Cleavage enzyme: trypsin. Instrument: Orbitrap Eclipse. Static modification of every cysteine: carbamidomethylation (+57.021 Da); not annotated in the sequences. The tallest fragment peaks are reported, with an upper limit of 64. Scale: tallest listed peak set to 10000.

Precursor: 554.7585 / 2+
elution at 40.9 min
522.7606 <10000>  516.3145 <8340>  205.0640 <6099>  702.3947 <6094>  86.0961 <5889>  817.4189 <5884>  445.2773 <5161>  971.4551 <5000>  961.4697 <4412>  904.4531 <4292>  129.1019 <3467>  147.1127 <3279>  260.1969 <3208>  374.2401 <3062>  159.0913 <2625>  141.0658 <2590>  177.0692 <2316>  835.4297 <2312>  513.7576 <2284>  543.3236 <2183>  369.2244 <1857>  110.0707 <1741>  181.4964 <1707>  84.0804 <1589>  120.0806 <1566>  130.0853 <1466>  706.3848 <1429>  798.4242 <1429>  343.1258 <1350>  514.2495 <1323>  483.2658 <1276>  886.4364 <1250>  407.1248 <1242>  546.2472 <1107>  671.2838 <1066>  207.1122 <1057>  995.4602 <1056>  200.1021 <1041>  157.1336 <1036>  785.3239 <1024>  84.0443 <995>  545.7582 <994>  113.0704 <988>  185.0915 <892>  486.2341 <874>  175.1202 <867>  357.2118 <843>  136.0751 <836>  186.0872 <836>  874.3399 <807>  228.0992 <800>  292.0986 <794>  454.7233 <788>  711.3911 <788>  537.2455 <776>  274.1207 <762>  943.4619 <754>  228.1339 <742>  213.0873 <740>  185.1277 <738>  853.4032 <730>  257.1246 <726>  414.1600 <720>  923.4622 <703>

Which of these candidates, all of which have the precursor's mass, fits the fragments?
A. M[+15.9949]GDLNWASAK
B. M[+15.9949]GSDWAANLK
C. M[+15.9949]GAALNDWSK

Final answer: B, M[+15.9949]GSDWAANLK. Matching b and y ions: 4 for A, 12 for B and 4 for C.

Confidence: 99%
Identified fragments: 84.0804 (immonium K-NH3); 86.0961 (immonium L/I); 129.1019 (y(1)-H2O); 130.0853 (y(1)-NH3); 141.0658 (b(2)-CH4SO); 147.1127 (y(1)); 159.0913 (immonium W); 177.0692 (a(2)); 186.0872 (internal AN); 205.0640 (b(2)); 228.0992 (b(3)-CH4SO); 228.1339 (internal NL); 257.1246 (internal AAN); 260.1969 (y(2)); 292.0986 (b(3)); 343.1258 (b(4)-CH4SO); 357.2118 (y(3)-NH3); 374.2401 (y(3)); 407.1248 (b(4)); 445.2773 (y(4)); 516.3145 (y(5)); 522.7606 (p-CH4SO++); 545.7582 (p-H2O++); 546.2472 (p-NH3++); 671.2838 (b(7)-CH4SO); 702.3947 (y(6)); 785.3239 (b(8)-CH4SO); 817.4189 (y(7)); 886.4364 (y(8)-H2O); 904.4531 (y(8)); 943.4619 (y(9)-H2O); 961.4697 (y(9))